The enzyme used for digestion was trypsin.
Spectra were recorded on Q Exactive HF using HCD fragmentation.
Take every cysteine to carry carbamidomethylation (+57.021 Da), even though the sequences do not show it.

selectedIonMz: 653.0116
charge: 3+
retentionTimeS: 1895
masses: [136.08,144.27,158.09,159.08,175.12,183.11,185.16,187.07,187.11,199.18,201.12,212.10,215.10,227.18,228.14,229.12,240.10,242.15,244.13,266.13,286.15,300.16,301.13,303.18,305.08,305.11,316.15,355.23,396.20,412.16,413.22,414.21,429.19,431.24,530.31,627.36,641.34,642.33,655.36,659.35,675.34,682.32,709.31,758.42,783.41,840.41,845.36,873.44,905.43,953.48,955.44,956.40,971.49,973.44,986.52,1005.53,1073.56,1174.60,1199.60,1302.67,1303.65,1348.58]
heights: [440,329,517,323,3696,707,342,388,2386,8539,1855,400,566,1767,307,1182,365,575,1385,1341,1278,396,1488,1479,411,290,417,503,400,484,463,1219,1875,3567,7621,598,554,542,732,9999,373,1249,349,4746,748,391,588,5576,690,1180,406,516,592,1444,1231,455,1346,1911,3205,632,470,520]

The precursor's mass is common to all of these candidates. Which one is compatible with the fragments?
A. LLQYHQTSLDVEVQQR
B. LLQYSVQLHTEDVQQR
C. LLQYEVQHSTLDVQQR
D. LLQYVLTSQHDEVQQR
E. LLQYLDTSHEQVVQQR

A, namely LLQYHQTSLDVEVQQR.

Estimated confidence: near certain, 99%
Peak assignments: 136.08 Y immonium, 158.09 y(1)-NH3, 175.12 y(1), 183.11 int(SL-H2O), 187.11 int(DV-CO), 199.18 a(2), 201.12 int(SL), 215.10 int(DV), 227.18 b(2), 228.14 int(VQ), 229.12 int(LD), 242.15 int(LQ), 266.13 int(HQ), 286.15 y(2)-NH3, 301.13 int(YH), 303.18 y(2), 316.15 int(SLD), 355.23 b(3), 414.21 y(3)-NH3, 429.19 int(QYH), 431.24 y(3), 530.31 y(4), 627.36 a(5), 641.34 y(5)-H2O, 642.33 y(5)-NH3, 655.36 b(5), 659.35 y(5), 758.42 y(6), 783.41 b(6), 873.44 y(7), 953.48 b(8)-H2O, 971.49 b(8), 986.52 y(8), 1073.56 y(9), 1174.60 y(10), 1199.60 b(10), 1302.67 y(11)